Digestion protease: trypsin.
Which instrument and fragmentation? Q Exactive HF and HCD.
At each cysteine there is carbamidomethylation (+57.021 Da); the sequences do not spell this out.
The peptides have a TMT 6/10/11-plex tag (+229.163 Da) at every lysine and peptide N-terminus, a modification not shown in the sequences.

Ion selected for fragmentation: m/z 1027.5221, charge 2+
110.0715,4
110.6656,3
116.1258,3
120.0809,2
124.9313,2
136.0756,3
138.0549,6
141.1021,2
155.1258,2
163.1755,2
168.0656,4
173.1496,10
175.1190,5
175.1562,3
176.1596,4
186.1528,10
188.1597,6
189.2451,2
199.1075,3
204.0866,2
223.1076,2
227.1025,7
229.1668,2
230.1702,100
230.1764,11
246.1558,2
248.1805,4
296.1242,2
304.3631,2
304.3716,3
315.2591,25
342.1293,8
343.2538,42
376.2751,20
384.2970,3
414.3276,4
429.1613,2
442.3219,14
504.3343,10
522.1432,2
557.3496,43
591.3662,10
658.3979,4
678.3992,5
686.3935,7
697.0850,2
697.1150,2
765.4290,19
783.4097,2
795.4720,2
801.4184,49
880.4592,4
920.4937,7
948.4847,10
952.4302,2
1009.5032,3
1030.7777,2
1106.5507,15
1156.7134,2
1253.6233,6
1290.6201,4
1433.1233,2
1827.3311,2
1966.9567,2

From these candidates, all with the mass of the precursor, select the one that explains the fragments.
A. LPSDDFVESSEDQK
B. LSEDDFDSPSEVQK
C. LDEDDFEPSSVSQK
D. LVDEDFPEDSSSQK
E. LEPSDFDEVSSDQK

LVDEDFPEDSSSQK, labeled D.

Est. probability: 0.99
Identified fragments:
120.0809  imm F
199.1075  int. PE-CO
227.1025  int. PE
230.1702  whole tag
315.2591  a1+
342.1293  int. PED
343.2538  b1+
376.2751  y1+
414.3276  a2+
429.1613  int. PEDS
442.3219  b2+
504.3343  y2+
557.3496  b3+
591.3662  y3+
658.3979  a4+
678.3992  y4+
686.3935  b4+
765.4290  y5+
783.4097  b5-H2O+
801.4184  b5+
880.4592  y6+
920.4937  a6+
948.4847  b6+
1009.5032  y7+
1106.5507  y8+
1253.6233  y9+